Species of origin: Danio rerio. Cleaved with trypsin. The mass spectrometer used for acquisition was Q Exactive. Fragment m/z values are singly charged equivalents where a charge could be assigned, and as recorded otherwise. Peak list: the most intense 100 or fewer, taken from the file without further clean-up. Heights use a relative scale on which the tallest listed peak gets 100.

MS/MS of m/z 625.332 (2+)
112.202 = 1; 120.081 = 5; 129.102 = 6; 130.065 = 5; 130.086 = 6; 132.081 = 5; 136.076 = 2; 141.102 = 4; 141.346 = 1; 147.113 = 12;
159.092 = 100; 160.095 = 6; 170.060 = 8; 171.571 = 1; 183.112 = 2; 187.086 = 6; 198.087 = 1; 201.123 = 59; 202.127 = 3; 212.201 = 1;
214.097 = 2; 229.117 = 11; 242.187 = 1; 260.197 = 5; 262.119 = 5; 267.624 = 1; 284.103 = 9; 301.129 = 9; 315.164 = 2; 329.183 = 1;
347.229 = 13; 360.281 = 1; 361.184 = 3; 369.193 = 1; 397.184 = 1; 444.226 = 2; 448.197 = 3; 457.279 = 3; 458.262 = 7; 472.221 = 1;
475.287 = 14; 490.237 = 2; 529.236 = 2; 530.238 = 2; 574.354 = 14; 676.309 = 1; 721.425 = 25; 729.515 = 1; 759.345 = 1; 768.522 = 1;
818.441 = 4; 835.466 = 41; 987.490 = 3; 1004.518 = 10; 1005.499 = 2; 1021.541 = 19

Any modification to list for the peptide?
No, there is none to report.

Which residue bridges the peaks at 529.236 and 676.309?
Between the peaks lies a gap of 147.073, matching phenylalanine (F), for which the residue mass is 147.068.

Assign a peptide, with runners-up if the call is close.
DLWNFVQSLK - almost certain, 99%

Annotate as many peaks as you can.
120.081 -> immonium F | 129.102 -> y1-H2O | 130.086 -> y1-NH3 | 147.113 -> y1 | 159.092 -> immonium W | 160.095 -> immonium W iso1 | 201.123 -> a2 | 202.127 -> a2 iso1 | 229.117 -> b2 | 242.187 -> y2-H2O | 260.197 -> y2 | 262.119 -> internal-NF | 301.129 -> internal-WN | 315.164 -> internal-VQS | 329.183 -> internal-QSL | 347.229 -> y3 | 361.184 -> internal-NFV | 397.184 -> b3-H2O | 448.197 -> internal-WNF | 457.279 -> y4-H2O | 458.262 -> y4-NH3 | 475.287 -> y4 | 529.236 -> b4 | 574.354 -> y5 | 676.309 -> b5 | 721.425 -> y6 | 818.441 -> y7-NH3 | 835.466 -> y7 | 1004.518 -> y8-NH3 | 1021.541 -> y8

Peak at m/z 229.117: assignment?
At m/z 229.117 the ion is b2, which denotes the first 2 residues (DL), charge 1+.

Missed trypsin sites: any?
No, none.

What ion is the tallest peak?
m/z 159.092 corresponds to immonium W, i.e. the immonium ion of tryptophan.

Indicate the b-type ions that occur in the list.
b2, b4 and b5.